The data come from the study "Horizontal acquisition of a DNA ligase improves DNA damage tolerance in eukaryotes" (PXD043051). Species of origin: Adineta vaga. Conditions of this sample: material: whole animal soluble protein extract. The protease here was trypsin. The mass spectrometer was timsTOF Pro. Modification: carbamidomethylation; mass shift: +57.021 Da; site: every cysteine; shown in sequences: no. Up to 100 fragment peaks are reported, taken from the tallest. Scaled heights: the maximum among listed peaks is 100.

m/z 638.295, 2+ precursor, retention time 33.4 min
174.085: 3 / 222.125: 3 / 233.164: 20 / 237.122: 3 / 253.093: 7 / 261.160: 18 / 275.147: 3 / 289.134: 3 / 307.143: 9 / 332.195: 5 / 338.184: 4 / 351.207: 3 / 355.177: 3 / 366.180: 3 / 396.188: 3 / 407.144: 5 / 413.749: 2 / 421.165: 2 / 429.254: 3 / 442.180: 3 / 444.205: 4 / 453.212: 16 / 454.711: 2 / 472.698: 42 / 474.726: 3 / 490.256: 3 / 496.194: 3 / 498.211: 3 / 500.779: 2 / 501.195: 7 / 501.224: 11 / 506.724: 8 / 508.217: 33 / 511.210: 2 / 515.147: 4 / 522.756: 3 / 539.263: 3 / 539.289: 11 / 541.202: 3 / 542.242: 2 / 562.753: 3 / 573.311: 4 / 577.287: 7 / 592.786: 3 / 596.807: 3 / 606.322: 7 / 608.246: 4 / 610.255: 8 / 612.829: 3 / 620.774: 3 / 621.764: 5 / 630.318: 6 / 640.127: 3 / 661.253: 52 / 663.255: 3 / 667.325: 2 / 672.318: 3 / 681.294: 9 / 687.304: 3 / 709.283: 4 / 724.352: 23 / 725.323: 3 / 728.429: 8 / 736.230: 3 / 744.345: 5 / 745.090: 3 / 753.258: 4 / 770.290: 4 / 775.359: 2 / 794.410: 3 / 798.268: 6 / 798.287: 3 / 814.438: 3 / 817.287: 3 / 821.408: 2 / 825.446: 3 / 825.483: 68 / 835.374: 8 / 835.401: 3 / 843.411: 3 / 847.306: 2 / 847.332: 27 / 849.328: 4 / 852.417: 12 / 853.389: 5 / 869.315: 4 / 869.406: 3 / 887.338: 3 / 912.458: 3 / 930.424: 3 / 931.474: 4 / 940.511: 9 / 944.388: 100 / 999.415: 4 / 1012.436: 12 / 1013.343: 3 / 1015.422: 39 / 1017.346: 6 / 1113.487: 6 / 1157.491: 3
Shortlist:
* FIAPWCGHCK (99%)
Modified residues: only the fixed ones | Calculated monoisotopic mass: 1274.5689 Da | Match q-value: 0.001 | Termini: one end was not made by the enzyme | Residues the ladder does not order: F1-I2, C9-K10
Fragment annotation:
233.164 → a2
261.160 → b2
289.134 → y2-H2O
307.143 → y2
332.195 → b3
355.177 → internal APW
429.254 → b4
444.205 → y3
472.698 → y7++
501.195 → internal PWCG
501.224 → y4
508.217 → y8++
515.147 → internal CGHC
541.202 → internal WCGH
661.253 → y5
775.359 → b6
847.332 → y6
944.388 → y7
1015.422 → y8